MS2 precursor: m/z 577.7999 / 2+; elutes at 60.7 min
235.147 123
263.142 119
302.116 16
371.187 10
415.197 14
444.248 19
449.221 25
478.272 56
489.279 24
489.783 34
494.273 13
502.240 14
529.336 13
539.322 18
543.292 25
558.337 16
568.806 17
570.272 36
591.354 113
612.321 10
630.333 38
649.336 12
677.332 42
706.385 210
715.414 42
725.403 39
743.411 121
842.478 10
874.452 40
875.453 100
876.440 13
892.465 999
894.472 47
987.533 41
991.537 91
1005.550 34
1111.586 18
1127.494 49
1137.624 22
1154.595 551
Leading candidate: YVWDIKSIM, 99%
Mods: none
Explained intensity: 79%
Source protein: Protein O-GlcNAcase (OGA, O60502)
Location: 643-651
Organism: Homo sapiens
Measured neutral mass: 1153.585 Da
Peaks accounted for: a2+ 235.147 | b2+ 263.142 | internal-WD 302.116 | internal-WDI 415.197 | internal-DIKS 444.248 | b3+ 449.221 | y4+ 478.272 | b8-H2O++ 494.273 | internal-WDIK 543.292 | p-H2O++ 568.806 | y5+ 591.354 | a5+ 649.336 | b5+ 677.332 | y6+ 706.385 | b7-H2O+ 874.452 | b7+ 892.465 | b8-H2O+ 987.533 | y8+ 991.537 | b8+ 1005.550 | p+ 1154.595

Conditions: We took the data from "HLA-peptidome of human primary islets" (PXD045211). Sample origin: Homo sapiens. Islets lysed by bead beating in IGEPAL buffer; HLA-I complexes immunoprecipitated with W6/32 beads, peptides acid-eluted, 5 kDa filtered, C18 cleaned; nanoElute Aurora C18 60 min gradient on timsTOF SCP, DDA-PASEF. The sample: material: pancreatic islets; clinical group: non-diabetic donor; treatment: none (untreated); extract: HLA class I-bound peptides (W6/32 immunoprecipitation). Enzyme: none (no digestion step). Tandem mass spectra were obtained on timsTOF SCP.